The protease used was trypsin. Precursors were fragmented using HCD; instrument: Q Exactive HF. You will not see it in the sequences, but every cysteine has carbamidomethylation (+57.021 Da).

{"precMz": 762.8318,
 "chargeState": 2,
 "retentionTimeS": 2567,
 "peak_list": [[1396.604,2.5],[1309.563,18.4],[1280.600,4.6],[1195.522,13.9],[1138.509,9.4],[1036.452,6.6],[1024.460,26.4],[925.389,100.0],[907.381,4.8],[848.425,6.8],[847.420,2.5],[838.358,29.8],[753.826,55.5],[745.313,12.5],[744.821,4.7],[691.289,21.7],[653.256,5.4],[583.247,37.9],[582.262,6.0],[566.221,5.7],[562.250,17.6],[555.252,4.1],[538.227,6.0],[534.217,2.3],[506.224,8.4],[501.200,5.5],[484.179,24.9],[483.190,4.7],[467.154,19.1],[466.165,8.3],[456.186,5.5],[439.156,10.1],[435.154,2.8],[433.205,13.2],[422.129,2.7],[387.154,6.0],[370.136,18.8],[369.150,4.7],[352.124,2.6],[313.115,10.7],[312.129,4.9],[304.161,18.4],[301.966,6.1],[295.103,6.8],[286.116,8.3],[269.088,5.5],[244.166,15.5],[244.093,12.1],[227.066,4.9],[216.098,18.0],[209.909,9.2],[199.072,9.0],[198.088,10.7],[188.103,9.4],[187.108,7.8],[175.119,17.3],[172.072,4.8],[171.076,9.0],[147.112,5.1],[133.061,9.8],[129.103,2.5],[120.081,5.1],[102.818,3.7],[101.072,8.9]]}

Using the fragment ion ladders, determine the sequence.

Neutral mass 1523.649 Da (precursor m/z 762.8318, 2+).

y series from the C-terminal end, starting value H2O + H+ (19.018):
y1 175.119: +156.101 = R
y2 304.161: +129.042 = E
y3 433.205: +129.044 = E
y4 562.250: +129.045 = E
y5 691.289: +129.039 = E
y6 838.358: +147.069 = F
y7 925.389: +87.031 = S
y8 1024.460: +99.071 = V
y9 1138.509: +114.049 = N
y10 1195.522: +57.013 = G
y11 1309.563: +114.041 = N
y12 1396.604: +87.041 = S
Remainder from the last y ion to MH+: 128.05 = Q

From a start of one proton (1.007), the b ions read from the N-terminal end:
b2 216.098: +215.091 = possibly N + T, or Q + S (order not shown)
b(n) 501.200: +285.102 = a gap that this step does not resolve

Result: QSNGNVSFEEEER, 1523.649 Da (calculated).

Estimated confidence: firm, 99%
Annotated peaks: 101.072 (a1), 120.081 (immonium F), 172.072 (internal NG), 175.119 (y1), 187.108 (internal VS), 188.103 (a2), 198.088 (b2-H2O), 199.072 (b2-NH3), 216.098 (b2), 286.116 (internal NGN), 304.161 (y2), 312.129 (b3-H2O), 313.115 (b3-NH3), 369.150 (b4-H2O), 370.136 (b4-NH3), 433.205 (y3), 483.190 (b5-H2O), 484.179 (b5-NH3), 501.200 (b5), 562.250 (y4), 582.262 (b6-H2O), 583.247 (b6-NH3), 691.289 (y5), 753.826 (prec-H2O²⁺), 838.358 (y6), 907.381 (y7-H2O), 925.389 (y7), 1024.460 (y8), 1138.509 (y9), 1195.522 (y10), 1309.563 (y11), 1396.604 (y12)